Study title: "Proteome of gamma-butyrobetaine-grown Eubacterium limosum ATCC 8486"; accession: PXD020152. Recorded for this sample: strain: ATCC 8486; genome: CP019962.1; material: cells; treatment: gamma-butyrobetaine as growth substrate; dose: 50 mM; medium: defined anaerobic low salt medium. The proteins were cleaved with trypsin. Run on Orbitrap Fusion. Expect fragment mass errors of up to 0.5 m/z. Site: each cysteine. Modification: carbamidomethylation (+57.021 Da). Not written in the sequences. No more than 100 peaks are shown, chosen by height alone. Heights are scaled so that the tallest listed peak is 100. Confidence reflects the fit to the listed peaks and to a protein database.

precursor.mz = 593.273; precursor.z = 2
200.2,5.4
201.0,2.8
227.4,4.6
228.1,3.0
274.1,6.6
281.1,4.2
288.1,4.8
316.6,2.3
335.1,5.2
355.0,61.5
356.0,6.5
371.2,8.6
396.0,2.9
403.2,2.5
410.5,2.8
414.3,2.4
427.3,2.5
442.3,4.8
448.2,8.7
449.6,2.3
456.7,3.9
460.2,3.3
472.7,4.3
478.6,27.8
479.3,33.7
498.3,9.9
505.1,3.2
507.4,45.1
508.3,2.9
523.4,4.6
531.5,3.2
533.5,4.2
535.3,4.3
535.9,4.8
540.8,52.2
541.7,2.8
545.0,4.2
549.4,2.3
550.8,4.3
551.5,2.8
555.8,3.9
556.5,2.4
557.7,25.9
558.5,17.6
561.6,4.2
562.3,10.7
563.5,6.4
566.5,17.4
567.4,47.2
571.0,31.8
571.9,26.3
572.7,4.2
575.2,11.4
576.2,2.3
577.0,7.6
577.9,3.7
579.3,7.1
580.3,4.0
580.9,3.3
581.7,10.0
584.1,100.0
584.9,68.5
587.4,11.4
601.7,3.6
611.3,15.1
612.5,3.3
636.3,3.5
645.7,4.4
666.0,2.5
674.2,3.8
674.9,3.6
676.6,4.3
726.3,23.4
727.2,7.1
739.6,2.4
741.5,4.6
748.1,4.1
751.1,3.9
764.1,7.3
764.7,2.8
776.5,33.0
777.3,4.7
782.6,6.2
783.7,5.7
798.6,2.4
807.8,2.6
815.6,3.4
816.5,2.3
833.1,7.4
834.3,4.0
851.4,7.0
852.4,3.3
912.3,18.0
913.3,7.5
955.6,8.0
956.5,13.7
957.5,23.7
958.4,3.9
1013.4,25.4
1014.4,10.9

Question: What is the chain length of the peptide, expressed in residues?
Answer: The peptide has 9 residues.

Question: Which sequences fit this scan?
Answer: TATWDYICR (0.99)

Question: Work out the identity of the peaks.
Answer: b3 (274.1); y2 (335.1); y3 (448.2); b4 (460.2); y7-H2O(2+) (498.3); y7(2+) (507.4); b5 (575.2); b5 13C (576.2); p-H2O(2+) (584.1); y4 (611.3); y4 13C (612.5); y5 (726.3); y5 13C (727.2); b7 (851.4); b7 13C (852.4); y6 (912.3); y6 13C (913.3); y7 (1013.4); y7 13C (1014.4)

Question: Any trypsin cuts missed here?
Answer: No missed sites.